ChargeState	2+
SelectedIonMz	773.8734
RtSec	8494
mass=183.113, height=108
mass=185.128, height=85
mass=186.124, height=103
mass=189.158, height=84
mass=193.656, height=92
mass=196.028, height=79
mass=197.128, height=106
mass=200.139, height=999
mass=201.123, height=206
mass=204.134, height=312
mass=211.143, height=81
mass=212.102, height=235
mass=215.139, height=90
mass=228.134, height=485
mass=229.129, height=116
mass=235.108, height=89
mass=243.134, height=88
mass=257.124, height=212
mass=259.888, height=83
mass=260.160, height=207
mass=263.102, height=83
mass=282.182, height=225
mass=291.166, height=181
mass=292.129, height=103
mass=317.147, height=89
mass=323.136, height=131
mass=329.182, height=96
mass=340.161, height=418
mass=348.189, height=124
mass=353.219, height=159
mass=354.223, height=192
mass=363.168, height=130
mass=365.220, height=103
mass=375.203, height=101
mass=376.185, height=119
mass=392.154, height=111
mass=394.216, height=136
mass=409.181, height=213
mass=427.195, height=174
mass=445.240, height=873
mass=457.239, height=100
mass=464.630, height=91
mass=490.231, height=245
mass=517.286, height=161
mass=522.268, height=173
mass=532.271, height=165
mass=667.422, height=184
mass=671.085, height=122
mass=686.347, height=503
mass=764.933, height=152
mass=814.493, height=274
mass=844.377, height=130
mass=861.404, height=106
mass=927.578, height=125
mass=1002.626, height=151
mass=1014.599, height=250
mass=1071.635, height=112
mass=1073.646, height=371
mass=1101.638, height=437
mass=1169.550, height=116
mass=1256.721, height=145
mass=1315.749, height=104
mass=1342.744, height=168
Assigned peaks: a2 = 200.14, b2 = 228.13, y2-NH3 = 243.13, y2 = 260.16, y3-H2O = 329.18, PNQ internal = 340.16, b3 = 375.20, IFD internal = 376.19, PNQS internal = 427.20, y4-H2O = 457.24, b4 = 490.23, y6 = 686.35, b7-NH3 = 844.38, b7 = 861.40
Match: NIFDLEEPNQSLQ
Posterior probability: 0.90
Precursor error: +0.7 ppm; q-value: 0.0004; Protein match: Glutamyl-tRNA reductase (hemA, Q93ST4); Location: 414-426; Species: Chlorobaculum tepidum; Neutral mass: 1545.732 Da; Residues whose order the peaks leave open: N1-I2, L5-E7, P8-S11, L12-Q13

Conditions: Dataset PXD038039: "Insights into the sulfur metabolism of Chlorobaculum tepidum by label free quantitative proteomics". Species of origin: Chlorobaculum tepidum TLS. The sample: material: whole cell lysate; time: 40 hours post incubation. Peptides were generated by digestion with trypsin. Peptides were fragmented with HCD.